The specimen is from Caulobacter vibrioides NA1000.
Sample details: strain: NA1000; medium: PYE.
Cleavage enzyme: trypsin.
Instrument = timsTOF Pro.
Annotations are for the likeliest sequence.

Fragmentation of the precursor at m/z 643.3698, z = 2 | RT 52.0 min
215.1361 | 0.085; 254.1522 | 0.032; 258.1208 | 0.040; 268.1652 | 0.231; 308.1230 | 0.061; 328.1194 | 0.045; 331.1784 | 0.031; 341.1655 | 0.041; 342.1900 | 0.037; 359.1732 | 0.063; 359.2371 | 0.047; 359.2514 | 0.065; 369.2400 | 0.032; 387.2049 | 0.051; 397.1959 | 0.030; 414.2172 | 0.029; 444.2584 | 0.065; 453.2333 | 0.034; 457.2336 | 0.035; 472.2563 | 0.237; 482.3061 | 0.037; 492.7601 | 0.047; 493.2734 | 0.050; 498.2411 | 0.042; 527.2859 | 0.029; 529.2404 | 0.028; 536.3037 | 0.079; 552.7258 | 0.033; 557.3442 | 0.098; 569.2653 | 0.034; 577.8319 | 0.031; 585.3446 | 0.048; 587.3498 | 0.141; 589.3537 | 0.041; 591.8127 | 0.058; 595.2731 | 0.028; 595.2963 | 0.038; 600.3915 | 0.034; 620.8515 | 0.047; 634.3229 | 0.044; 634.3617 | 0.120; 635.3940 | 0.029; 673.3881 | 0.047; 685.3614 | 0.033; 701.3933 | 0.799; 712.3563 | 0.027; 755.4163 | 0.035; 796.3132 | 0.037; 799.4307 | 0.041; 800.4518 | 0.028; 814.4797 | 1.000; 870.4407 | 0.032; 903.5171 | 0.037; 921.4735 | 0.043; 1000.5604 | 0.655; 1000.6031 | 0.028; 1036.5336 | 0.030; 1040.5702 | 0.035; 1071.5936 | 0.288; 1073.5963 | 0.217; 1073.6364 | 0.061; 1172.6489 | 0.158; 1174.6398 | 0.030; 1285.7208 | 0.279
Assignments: y3+ +LAR (359.2371) | y5+ +DL (587.3498) | y6+ +N (701.3933) | y7+ +L (814.4797) | y8+ +W (1000.5604) | y9+ +A (1071.5936) | y9++ (536.3037) | y10+ +T (1172.6489) | b2+ +IT (215.1361) | b4+ +AW (472.2563) | b5+ +L (585.3446) | b9+ (1040.5702) | y6-H2O++ (342.1900) | y9-H2O++ (527.2859) | b3-H2O+ (268.1652) | a4+ (444.2584) | a5+ (557.3442) | parent-H2O++ (634.3617) | parent+ (1285.7208) | int(TAW) (359.1732) | int(WLN) (414.2172) | int(WLND) (529.2404)
Assignment: ITAWLNDLLAR (confidence 99%)
PTMs: none | Chemical formula: C59H96N16O16 | Calculated mass: 1284.7190 Da | Error: +4.7 ppm | Bonds covered: 8 of 10 | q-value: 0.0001 | Protein match: Low-affinity zinc transport protein (CCNA_00323, A0A0H3C3B1) | Residues: 286-296 | Observed mass: 1284.725 Da | Order not fixed by the main ion series: D7-L8, A10-R11